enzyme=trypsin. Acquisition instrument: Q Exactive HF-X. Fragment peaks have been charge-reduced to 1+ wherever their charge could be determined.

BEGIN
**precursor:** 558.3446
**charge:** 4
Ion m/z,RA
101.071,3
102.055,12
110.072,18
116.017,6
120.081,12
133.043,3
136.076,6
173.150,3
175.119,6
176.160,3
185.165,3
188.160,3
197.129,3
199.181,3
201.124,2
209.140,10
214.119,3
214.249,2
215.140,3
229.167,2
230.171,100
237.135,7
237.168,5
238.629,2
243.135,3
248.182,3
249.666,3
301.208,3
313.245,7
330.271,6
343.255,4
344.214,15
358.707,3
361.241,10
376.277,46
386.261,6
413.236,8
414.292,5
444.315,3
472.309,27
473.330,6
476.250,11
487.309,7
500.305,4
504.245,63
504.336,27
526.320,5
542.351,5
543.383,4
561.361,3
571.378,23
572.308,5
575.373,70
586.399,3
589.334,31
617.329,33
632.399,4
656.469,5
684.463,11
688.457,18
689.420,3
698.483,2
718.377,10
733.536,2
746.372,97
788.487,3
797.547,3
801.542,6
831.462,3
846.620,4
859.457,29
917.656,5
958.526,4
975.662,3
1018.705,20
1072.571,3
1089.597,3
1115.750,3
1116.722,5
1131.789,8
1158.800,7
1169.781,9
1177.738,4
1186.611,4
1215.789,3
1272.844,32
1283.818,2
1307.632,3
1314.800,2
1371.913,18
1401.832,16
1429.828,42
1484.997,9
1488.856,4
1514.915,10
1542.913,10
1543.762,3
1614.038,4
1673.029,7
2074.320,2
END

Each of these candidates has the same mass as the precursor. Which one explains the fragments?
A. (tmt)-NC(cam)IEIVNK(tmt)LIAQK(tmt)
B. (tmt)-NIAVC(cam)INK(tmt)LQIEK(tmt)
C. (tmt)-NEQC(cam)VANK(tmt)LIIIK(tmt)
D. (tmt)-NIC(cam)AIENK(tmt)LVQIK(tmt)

The answer is (tmt)-NC(cam)IEIVNK(tmt)LIAQK(tmt), option A.

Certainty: 99%
Annotated peaks: 101.071 = immonium Q; 102.055 = immonium E; 133.043 = immonium C(cam); 214.119 = int. VN; 215.140 = int. IE-CO; 230.171 = intact tag; 243.135 = int. IE; 344.214 = b1; 376.277 = y1; 444.315 = int. NK(tmt)-CO; 472.309 = int. NK(tmt); 476.250 = a2; 487.309 = y2-NH3; 504.245 = b2; 504.336 = y2; 571.378 = int. VNK(tmt); 575.373 = y3; 589.334 = a3; 617.329 = b3; 684.463 = int. IVNK(tmt); 688.457 = y4; 698.483 = int. NK(tmt)LI; 718.377 = a4; 746.372 = b4; 801.542 = y5; 831.462 = a5; 859.457 = b5; 958.526 = b6; 1072.571 = b7; 1158.800 = y6; 1272.844 = y7; 1371.913 = y8; 1401.832 = a8; 1429.828 = b8; 1484.997 = y9; 1514.915 = a9; 1542.913 = b9; 1614.038 = y10